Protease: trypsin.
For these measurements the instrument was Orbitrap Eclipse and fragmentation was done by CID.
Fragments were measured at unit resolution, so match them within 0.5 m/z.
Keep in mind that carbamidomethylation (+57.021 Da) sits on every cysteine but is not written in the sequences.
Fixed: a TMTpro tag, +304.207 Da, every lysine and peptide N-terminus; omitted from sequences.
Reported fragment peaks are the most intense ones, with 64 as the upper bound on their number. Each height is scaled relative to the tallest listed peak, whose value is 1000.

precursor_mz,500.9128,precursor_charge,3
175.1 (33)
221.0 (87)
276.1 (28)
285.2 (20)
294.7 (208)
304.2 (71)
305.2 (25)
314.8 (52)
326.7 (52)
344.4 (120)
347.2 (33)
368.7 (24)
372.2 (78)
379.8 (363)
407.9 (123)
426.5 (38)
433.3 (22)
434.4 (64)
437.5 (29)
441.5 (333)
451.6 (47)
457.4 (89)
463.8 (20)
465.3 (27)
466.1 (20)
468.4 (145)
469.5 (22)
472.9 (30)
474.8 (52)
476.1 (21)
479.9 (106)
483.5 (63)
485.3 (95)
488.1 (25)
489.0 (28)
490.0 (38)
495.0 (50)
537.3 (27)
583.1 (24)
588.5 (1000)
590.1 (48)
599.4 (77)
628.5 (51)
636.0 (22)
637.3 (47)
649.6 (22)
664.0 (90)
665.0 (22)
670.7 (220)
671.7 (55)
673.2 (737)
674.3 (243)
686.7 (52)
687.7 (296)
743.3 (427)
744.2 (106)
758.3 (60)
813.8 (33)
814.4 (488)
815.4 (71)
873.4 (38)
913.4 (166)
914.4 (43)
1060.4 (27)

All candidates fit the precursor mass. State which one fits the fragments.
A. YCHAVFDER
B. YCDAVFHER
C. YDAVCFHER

B (YCDAVFHER).

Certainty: 0.99
Annotated peaks: y1 175.1, y2 304.2, y3 441.5, y3++ 221.0, y4 588.5, y4++ 294.7, y5++ 344.4, y6 758.3, y6++ 379.8, y7 873.4, y7++ 437.5, b1 468.4, b2 628.5, b3 743.3, b4 814.4, b4++ 407.9, b5 913.4, b5++ 457.4, b7++ 599.4, b8++ 664.0, b1 isotope 469.5, b3 isotope 744.2, b4 isotope 815.4, b5 isotope 914.4